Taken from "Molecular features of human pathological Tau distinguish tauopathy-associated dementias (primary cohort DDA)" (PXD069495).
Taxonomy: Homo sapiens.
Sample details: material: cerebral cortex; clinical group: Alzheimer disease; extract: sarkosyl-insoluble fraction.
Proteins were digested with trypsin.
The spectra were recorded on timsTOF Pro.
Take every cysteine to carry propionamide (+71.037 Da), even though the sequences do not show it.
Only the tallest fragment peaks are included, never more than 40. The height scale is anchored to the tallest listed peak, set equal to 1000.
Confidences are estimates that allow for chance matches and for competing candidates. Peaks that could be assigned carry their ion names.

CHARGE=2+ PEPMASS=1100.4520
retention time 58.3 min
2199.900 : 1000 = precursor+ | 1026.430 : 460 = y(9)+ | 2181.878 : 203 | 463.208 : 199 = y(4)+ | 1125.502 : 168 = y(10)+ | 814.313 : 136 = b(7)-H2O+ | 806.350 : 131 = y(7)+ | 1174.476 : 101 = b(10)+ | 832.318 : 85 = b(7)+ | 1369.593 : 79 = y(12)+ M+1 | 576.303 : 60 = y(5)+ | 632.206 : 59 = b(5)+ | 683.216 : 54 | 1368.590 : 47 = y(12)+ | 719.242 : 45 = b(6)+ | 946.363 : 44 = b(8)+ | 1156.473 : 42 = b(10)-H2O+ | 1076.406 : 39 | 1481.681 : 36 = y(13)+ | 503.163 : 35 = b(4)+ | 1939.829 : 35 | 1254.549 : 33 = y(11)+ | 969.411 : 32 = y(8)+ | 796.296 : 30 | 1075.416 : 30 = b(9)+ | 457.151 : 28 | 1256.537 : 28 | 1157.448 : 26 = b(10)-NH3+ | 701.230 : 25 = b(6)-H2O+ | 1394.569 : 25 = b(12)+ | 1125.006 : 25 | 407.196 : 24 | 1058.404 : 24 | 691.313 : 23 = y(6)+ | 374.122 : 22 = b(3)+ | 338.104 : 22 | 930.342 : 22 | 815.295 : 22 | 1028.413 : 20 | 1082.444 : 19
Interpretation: EDEEESLNEVGYDDIGGCR, probability 99%
Monoisotopic mass: 2198.8910 Da; Bond coverage: 13 of 18; From protein: Transitional endoplasmic reticulum ATPase (VCP, P55072); Protein positions: 192-210; Organism: Homo sapiens; Neutral mass: 2198.889 Da; Stretches of unproven order: E1-E3, G16-R19